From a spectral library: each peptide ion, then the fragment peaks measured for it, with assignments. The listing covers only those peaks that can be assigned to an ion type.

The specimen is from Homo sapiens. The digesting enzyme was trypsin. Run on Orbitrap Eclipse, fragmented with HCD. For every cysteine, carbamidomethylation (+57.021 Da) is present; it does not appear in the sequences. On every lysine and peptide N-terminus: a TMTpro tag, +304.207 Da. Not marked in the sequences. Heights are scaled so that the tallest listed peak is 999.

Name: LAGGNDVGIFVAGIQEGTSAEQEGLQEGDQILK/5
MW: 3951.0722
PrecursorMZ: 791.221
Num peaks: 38
120.080 258 imm. F
143.117 105 int(GI-CO)
171.112 42 int(GI)
219.148 75 int(FV-CO)
230.076 35 int(ND)
240.097 81 int(QE-H2O)
242.149 52 int(IQ)
244.092 39 int(DQ)
247.143 50 int(FV)
258.107 163 int(QE)
299.170 48 int(GIQ)
301.113 71 int(GDQ)
305.213 89 whole tag
315.129 58 int(QEG)
318.180 69 int(GIF)
344.119 47 int(GGND)
390.303 43 a1
418.297 175 b1
428.212 52 int(GIQE)
430.155 66 int(QEGD)
451.319 755 y1
489.335 254 b2
546.356 101 b3
564.403 999 y2
603.377 111 b4
677.487 188 y3
717.421 94 b5
788.519 56 y4-NH3
805.545 59 y4
831.446 39 y12++
832.447 689 b6
920.572 34 y5
931.515 187 b7
977.592 88 y6
988.536 799 b8
1101.620 221 b9
1106.635 59 y7
1248.689 44 b10
Match confidence: confident, 99%